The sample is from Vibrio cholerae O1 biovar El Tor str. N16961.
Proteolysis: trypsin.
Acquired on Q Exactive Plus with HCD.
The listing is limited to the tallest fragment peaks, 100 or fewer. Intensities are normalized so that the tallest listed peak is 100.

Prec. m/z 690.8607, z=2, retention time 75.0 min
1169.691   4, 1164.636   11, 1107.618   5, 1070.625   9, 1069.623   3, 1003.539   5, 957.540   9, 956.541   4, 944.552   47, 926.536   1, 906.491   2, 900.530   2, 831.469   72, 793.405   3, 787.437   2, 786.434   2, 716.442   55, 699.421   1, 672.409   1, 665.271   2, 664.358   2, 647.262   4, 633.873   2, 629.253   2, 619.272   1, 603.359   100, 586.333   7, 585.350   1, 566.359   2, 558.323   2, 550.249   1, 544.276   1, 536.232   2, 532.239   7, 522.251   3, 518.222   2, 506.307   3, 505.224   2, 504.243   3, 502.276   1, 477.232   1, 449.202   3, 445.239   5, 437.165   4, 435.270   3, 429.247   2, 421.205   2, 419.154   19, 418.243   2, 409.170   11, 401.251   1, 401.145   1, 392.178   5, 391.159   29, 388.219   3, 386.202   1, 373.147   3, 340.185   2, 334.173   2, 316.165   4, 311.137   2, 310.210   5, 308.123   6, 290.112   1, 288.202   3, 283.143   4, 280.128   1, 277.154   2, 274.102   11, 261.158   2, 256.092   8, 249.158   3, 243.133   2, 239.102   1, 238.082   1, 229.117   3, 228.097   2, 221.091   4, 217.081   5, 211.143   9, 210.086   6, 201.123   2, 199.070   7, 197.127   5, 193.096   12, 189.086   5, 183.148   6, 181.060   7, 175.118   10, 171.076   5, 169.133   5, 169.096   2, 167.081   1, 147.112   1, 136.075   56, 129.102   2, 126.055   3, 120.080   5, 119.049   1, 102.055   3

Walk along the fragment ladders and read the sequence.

The precursor sits at m/z 690.8607 with charge 2+, so the neutral mass is 1379.707 Da.

Reading from the C-terminal end, the y series starts at water plus a proton (19.018):
y1 175.118: +156.100 = R
y2 288.202: +113.084 = L/I
y3 435.270: +147.068 = F
y4 506.307: +71.037 = A
y5 603.359: +97.052 = P
y6 716.442: +113.083 = L/I
y7 831.469: +115.027 = D
y8 944.552: +113.083 = L/I
y9 1107.618: +163.066 = Y
y10 1164.636: +57.018 = G
From the final y ion to the full peptide (MH+): 216.08 = a gap that fits C + L/I, or D + T, or E + S (order open)

The b ions, taken from the N-terminus, build up from a proton (1.007):
b2 217.081: +216.074 = a gap that fits C + L/I, or D + T, or E + S (order open)
b3 274.102: +57.021 = G
b4 437.165: +163.063 = Y
b5 550.249: +113.084 = L/I
b6 665.271: +115.022 = D

These singly charged ions give only part of the sequence: [216.074]GYLDLPAFLR. L stands for leucine or isoleucine, which have the same mass.

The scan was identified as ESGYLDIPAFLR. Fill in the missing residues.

The gap of 216.074 is ES, calculated 216.075.
The peptide's calculated mass is 1379.709 Da.

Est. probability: 0.99
Explained peaks:
mz,ion
102.055,a(1)
120.080,Imm-F
136.075,Imm-Y
169.096,internal PA
175.118,y(1)
183.148,internal IP-CO
189.086,a(2)
193.096,internal GY-CO
199.070,b(2)-H2O
201.123,internal LD-CO
211.143,internal IP
217.081,b(2)
221.091,internal GY
229.117,internal LD
249.158,internal YL-CO
256.092,b(3)-H2O
261.158,internal FL
274.102,b(3)
277.154,internal YL
288.202,y(2)
290.112,internal SGY-H2O
308.123,internal SGY
316.165,internal PAF
334.173,internal GYL
392.178,internal YLD
409.170,a(4)
418.243,y(3)-NH3
419.154,b(4)-H2O
421.205,internal SGYL
429.247,internal IPAF
435.270,y(3)
437.165,b(4)
449.202,internal GYLD
506.307,y(4)
522.251,a(5)
532.239,b(5)-H2O
550.249,b(5)
586.333,y(5)-NH3
603.359,y(5)
647.262,b(6)-H2O
665.271,b(6)
699.421,y(6)-NH3
716.442,y(6)
831.469,y(7)
926.536,y(8)-H2O
944.552,y(8)
1107.618,y(9)
1164.636,y(10)